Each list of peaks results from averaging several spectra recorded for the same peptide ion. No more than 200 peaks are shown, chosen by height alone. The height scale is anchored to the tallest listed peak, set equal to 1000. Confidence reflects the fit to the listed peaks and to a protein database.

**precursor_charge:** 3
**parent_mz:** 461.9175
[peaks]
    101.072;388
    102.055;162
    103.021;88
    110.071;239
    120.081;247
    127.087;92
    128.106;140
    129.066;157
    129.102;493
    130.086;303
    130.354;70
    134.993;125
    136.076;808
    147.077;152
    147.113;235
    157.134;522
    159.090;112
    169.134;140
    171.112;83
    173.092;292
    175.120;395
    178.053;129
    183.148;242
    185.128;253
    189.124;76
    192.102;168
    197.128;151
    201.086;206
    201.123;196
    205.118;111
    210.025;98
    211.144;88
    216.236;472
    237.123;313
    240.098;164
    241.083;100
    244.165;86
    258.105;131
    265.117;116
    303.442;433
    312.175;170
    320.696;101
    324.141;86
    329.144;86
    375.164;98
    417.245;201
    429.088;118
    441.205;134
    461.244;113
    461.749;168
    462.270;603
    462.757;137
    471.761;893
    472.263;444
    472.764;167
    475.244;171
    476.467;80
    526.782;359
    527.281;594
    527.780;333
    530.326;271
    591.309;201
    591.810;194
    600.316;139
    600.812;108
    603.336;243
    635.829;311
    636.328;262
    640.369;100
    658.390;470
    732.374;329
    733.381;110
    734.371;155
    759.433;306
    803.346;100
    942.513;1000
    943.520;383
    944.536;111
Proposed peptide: LAEQPIEKNWR
How sure: 0.99
Mods: none; Share of listed intensity explained: 44%
Peak labels:
ion	m/z
Q immonium	101.072
E immonium	102.055
a2	157.134
W immonium	159.090
y1	175.120
b2	185.128
int. AEQ	329.144
y7++	471.761
y7++ isotope	472.263
y7++ 2nd isotope	472.764
y3	475.244
y8-H2O++	526.782
y8-NH3++	527.281
y8-NH3++ isotope	527.780
y9-H2O++	591.309
y9-H2O++ isotope	591.810
y9++	600.316
y9++ isotope	600.812
y4	603.336
y10++	635.829
y10++ isotope	636.328
y5	732.374
y5 isotope	733.381
y7	942.513
y7 isotope	943.520
y7 2nd isotope	944.536

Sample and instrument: Sample from Escherichia coli. The fragmentation method was HCD.